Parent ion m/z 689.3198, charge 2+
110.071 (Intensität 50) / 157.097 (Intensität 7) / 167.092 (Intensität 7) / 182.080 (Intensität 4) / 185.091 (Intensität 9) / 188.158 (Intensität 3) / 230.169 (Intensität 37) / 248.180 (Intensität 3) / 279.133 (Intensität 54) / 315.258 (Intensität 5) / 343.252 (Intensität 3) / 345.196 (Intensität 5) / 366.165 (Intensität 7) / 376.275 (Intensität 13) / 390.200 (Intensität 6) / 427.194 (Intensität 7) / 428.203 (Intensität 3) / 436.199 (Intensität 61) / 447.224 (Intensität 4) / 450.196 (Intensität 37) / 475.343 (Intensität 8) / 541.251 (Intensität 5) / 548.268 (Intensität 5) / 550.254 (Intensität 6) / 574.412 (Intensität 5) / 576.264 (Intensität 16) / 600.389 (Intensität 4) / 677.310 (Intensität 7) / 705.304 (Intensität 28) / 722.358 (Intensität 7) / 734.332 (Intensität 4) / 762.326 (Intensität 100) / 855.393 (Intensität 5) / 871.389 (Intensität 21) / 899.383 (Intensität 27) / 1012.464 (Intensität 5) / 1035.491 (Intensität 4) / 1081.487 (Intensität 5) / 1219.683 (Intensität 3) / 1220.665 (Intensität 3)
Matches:
1. (+229.16)-C(+57.02)GEEGHLSPY: very strong, 99%
Mods: a TMT 6/10/11-plex tag on the N-terminus and carbamidomethylation on C1; Elemental formula: C56[13C]4H89N14[15N]O20S; Theoretical neutral mass: 1376.6234 Da; Precursor error: +1.2 ppm; Explained intensity: 75%; Cleavages seen: 9 of 9; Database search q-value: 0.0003; Peptide ends: one end was not made by the enzyme
Assigned peaks: 110.07 -> imm. H, 157.10 -> int. SP-CO, 182.08 -> y1, 185.09 -> int. SP, 230.17 -> intact tag, 279.13 -> y2, 366.17 -> y3, 390.20 -> b1, 447.22 -> b2, 450.20 -> b6++, 541.25 -> b8-H2O++, 548.27 -> a3, 550.25 -> b8++, 576.26 -> b3, 677.31 -> a4, 705.30 -> b4, 734.33 -> a5, 762.33 -> b5, 871.39 -> a6, 899.38 -> b6, 1012.46 -> b7, 1081.49 -> b8-H2O

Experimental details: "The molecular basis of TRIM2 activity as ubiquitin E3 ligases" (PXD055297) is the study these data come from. Species in the dataset: Homo sapiens and Mus musculus. The sample: method: TMT isobaric labelling, high pH reversed-phase fractionation, nanoLC-MS/MS DDA; fraction: fraction 3. Cleaved with trypsin. Ions fragmented via HCD.